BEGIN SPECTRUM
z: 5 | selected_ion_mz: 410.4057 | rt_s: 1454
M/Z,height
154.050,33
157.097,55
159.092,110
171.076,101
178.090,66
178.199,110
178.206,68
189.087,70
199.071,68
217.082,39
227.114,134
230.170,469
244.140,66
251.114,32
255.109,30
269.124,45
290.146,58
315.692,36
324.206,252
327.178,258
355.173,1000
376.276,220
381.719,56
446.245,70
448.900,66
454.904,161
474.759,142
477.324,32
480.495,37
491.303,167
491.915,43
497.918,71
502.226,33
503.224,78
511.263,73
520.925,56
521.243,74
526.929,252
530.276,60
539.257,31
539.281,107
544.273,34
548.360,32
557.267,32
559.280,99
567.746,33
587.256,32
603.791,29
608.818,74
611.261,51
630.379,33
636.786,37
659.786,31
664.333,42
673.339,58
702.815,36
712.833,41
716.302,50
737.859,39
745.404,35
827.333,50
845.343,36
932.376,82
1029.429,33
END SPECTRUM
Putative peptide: ESRPSEEREWDRDK[+229.1629], probability 0.99
Modified residues: a TMT 6/10/11-plex tag on K14
Molecular formula: C82[13C]4H135N26[15N]O31
Error: -0.0 ppm
Share of listed intensity explained: 65%
Neutral mass: 2046.992 Da
Explained peaks: 159.092 [imm. W], 178.090 [b3-H2O++], 189.087 [a2], 199.071 [b2-H2O], 217.082 [b2], 230.170 [cleaved tag], 244.140 [int SR], 315.692 [y3-NH3++], 324.206 [y3++], 355.173 [b3-H2O], 376.276 [y1], 381.719 [y4++], 454.904 [y8+++], 474.759 [y5++], 491.303 [y2], 497.918 [y9+++], 502.226 [int SEER], 526.929 [y10+++], 530.276 [y6-H2O++], 539.257 [b5-H2O], 539.281 [y6++], 557.267 [b5], 559.280 [y11+++], 587.256 [int REWD], 608.818 [y7-NH3++], 630.379 [y3-NH3], 673.339 [y8-NH3++], 737.859 [y9-NH3++], 745.404 [y4-NH3]

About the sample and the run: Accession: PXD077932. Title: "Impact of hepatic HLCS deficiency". The analysed material came from Mus musculus. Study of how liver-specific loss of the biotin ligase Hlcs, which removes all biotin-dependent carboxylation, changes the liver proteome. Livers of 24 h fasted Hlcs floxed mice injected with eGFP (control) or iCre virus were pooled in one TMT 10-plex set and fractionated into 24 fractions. Experimental condition: run type: fraction series; material: liver; genotype: Hlcs floxed; time: 24 h fasted; tmt mix: eGFP-injected control and iCre-injected Hlcs liver knockout; fraction: 22. The proteins underwent trypsin digestion. Mass spectrometer: Orbitrap Fusion Lumos. Fragmentation method: HCD.